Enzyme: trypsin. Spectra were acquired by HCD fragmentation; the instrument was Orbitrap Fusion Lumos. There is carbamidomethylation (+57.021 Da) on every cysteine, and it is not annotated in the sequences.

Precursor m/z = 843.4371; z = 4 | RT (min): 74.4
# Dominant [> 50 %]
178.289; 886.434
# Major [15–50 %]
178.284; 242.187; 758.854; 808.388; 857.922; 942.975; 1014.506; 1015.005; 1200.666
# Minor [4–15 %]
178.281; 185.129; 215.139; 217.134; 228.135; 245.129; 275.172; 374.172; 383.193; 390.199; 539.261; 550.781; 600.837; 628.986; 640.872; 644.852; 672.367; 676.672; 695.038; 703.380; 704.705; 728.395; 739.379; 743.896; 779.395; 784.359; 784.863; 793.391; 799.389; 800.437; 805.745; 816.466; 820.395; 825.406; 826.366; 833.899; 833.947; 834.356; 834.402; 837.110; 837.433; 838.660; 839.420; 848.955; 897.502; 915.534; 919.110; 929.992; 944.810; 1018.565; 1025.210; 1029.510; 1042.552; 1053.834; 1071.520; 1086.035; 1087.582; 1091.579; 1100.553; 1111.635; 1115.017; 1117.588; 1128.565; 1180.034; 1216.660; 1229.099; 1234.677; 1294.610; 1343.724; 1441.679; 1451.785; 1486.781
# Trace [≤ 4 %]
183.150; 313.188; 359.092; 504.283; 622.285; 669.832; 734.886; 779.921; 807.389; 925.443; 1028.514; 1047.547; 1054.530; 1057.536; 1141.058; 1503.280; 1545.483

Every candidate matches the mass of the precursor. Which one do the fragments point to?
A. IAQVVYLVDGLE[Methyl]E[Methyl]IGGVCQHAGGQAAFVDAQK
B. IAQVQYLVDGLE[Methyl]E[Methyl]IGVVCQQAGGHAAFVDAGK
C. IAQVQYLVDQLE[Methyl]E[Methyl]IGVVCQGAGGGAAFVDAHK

B
A count of matched b and y ions gives 3 for A, 24 for B and 8 for C.

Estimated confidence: 90%
Ions assigned:
275.172: y3
390.199: y4
1029.510: y11
1100.553: y12
550.781: y12^2
758.854: y15^2
808.388: y16^2
539.261: y16^3
857.922: y17^2
886.434: y18^2
942.975: y19^2
628.986: y19^3
1014.506: y20^2
676.672: y20^3
1086.035: y21^2
185.129: b2
313.188: b3
703.380: b6
816.466: b7
915.534: b8
1087.582: b10
1200.666: b11
1343.724: b12
1486.781: b13
669.832: y14-18^2
799.389: y16-18^2
228.135: int QV
504.283: int VQYL
1015.005: y20^2 M+1